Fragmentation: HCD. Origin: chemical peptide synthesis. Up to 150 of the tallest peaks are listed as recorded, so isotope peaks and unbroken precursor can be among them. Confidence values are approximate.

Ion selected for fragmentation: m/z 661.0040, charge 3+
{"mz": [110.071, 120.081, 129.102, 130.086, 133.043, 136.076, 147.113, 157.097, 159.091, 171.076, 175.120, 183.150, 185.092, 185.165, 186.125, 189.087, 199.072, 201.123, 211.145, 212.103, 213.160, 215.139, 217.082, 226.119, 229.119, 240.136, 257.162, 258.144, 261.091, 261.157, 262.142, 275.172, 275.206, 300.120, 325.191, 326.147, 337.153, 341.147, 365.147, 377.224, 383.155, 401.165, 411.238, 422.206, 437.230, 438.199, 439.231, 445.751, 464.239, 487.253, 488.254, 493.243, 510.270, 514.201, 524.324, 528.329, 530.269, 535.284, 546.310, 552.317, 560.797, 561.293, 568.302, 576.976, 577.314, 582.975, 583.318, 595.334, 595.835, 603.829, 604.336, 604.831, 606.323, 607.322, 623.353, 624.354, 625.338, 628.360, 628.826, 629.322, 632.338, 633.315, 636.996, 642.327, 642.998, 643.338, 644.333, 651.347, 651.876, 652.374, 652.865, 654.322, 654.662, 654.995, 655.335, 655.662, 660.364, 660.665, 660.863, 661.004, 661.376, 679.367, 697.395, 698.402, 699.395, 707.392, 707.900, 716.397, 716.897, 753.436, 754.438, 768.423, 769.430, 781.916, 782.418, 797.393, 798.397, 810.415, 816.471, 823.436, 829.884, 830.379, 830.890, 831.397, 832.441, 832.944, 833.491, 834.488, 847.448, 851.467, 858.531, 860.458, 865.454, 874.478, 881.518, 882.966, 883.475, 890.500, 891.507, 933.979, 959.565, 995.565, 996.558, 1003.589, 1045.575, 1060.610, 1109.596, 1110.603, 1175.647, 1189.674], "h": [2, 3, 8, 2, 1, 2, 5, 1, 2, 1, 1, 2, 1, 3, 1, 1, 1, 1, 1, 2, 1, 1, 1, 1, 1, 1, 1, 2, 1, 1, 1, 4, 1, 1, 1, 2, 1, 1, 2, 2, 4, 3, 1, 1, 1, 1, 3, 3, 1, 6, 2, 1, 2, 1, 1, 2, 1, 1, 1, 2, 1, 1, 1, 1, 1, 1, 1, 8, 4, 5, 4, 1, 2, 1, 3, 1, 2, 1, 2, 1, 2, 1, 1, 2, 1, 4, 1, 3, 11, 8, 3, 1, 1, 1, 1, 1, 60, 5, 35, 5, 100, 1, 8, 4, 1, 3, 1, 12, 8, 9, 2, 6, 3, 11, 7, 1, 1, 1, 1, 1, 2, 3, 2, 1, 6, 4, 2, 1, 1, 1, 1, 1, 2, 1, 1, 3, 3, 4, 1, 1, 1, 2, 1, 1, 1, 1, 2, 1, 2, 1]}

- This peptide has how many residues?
  Residues: 16.

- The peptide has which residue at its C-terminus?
  Lysine (K).

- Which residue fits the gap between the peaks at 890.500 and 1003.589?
  Peak-to-peak difference 113.089; matches leucine or isoleucine (L/I), residue mass 113.084.

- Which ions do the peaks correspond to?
  716.397 is y11++ | 651.876 is y10++ | 781.916 is y12++ | 753.436 is y6 | 652.374 is y10++ iso1 | 129.102 is y1-H2O | 716.897 is y11++ iso1 | 595.334 is y9++ | 782.418 is y12++ iso1 | 832.441 is y13++ | 661.004 is parent+++ | 147.113 is y1 | 890.500 is y7 | 595.835 is y9++ iso1 | 832.944 is y13++ iso1 | 401.165 is b4-H2O | 707.392 is y11-H2O++ | 882.966 is y14++ | 445.751 is y7++ | 883.475 is y14++ iso1 | 159.091 is Imm-W | 528.329 is y4 | 130.086 is y1-NH3 | 754.438 is y6 iso1 | 110.071 is Imm-H | 377.224 is y6++ | 199.072 is b2-H2O | 891.507 is y7 iso1 | 300.120 is b3-H2O | 189.087 is a2 | 217.082 is b2 | 823.436 is y13-H2O++ | 1003.589 is y8 | 1189.674 is y9 | 437.230 is WIH internal

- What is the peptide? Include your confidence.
  1. ESTTMEIWIHPQPQRK (0.85)
2. ESTTMEIWIHPQPRQK (0.10)

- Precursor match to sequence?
  The calculated m/z equals 661.0035; accordingly, the error equals +0.7 ppm.

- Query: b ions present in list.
  b2.

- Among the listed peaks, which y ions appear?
  y1, y4, y6, y7, y8, y9, y10, y11, y12, y13 and y14.

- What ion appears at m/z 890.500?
  That's y7 at m/z 890.500, in other words the last 7 residues (HPQPQRK), charge 1+.